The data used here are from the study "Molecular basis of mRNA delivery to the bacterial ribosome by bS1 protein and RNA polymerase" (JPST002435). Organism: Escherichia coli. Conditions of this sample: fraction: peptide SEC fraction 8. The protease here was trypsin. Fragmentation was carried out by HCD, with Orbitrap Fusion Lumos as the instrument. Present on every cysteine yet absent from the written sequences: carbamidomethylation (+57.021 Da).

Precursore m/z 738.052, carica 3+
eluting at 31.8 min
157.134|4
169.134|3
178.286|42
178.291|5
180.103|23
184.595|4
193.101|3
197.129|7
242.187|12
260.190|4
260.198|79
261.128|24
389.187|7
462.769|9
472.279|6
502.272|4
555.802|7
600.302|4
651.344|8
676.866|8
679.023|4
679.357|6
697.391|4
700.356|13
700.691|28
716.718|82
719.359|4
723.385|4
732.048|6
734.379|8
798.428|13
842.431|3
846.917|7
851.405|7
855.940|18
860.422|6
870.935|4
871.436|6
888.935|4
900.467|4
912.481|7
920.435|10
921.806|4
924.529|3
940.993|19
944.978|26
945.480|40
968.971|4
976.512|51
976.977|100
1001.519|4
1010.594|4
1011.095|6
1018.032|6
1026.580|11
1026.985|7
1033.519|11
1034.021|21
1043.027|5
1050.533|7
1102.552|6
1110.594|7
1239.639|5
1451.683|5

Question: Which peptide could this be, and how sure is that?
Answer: IM[Oxidation]AGIDKDIEGEARPQPDIK
Chance of being right: 99%

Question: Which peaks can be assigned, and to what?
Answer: 260.198 (y2) | 472.279 (y4) | 697.391 (y6) | 924.529 (y8) | 462.769 (y8++) | 1110.594 (y10) | 555.802 (y10++) | 1239.639 (y11) | 676.866 (y12++) | 734.379 (y13++) | 798.428 (y14++) | 855.940 (y15++) | 912.481 (y16++) | 940.993 (y17++) | 976.512 (y18++) | 651.344 (y18+++) | 700.356 (y19+++) | 261.128 (b2) | 389.187 (b4) | 502.272 (b5) | 860.422 (b8) | 1102.552 (b10) | 870.935 (b16++) | 976.977 (b18++) | 1033.519 (b19++) | 242.187 (y2-H2O) | 197.129 (b2-CH4SO) | 716.718 (parent-CH4SO+++) | 732.048 (parent-H2O+++) | 700.691 (y19+++ isotope) | 871.436 (b16++ isotope) | 1034.021 (b19++ isotope)